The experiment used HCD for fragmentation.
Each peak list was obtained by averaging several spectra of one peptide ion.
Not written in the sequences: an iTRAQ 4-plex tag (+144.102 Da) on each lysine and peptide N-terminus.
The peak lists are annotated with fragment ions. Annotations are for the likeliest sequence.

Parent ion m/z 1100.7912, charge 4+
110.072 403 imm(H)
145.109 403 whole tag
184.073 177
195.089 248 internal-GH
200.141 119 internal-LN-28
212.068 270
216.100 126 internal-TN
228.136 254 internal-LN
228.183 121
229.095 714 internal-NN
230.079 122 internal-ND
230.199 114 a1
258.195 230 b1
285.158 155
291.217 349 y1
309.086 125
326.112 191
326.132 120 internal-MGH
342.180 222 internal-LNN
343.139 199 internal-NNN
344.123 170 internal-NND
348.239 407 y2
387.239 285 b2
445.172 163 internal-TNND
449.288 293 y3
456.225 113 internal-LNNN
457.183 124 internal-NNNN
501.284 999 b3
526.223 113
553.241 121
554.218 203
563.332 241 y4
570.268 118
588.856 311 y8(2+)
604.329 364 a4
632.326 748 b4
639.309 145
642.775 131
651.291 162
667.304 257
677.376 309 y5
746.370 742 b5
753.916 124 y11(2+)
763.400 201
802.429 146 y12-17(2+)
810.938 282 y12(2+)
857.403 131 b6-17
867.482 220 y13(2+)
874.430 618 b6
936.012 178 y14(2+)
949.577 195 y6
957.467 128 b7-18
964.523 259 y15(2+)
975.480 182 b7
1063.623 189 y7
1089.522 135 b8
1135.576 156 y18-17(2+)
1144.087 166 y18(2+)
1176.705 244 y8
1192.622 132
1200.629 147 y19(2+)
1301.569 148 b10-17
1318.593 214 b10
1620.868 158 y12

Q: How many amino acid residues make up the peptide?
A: Number of residues: 35.

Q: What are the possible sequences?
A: IENMNQTNNDLNNNNIINNMGHINTNDLNKNNTGK - secure